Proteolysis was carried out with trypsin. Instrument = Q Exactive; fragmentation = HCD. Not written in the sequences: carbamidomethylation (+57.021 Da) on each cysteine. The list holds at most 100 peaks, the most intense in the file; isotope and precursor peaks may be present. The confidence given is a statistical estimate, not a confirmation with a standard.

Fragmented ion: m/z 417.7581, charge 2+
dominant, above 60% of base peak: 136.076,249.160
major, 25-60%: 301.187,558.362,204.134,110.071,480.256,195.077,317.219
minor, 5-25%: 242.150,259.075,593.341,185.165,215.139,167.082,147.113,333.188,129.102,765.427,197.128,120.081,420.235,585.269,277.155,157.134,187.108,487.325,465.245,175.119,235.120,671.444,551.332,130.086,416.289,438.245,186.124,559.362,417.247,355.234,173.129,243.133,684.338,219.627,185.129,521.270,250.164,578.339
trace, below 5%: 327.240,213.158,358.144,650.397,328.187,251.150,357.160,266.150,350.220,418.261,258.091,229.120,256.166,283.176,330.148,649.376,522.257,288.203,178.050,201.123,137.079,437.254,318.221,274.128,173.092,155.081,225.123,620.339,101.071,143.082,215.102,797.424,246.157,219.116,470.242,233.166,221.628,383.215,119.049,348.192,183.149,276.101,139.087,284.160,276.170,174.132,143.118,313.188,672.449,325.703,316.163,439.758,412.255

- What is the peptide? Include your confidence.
  * YLAAVLGK | 98%

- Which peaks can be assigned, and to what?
  147.113: y1 +K
204.134: y2 +G
317.219: y3 +L
487.325: y5 +AV
558.362: y6 +A
671.444: y7 +L
277.155: b2 +YL
348.192: b3 +A
129.102: y1-H2O
130.086: y1-NH3
186.124: y2-H2O
187.108: y2-NH3
249.160: a2
242.150: int(AAV)
256.166: int(LAA)
355.234: int(LAAV)
136.076: imm Y
137.079: imm Y 13C
250.164: a2 13C
318.221: y3 13C
559.362: y6 13C
672.449: y7 13C
Probably mixed in: QM[+15.9949]VIDVLHPGK (3+, m/z 418.23): b2 276.101, y3 301.187, y4 438.245, y5 551.332, y6 650.397, y7 765.427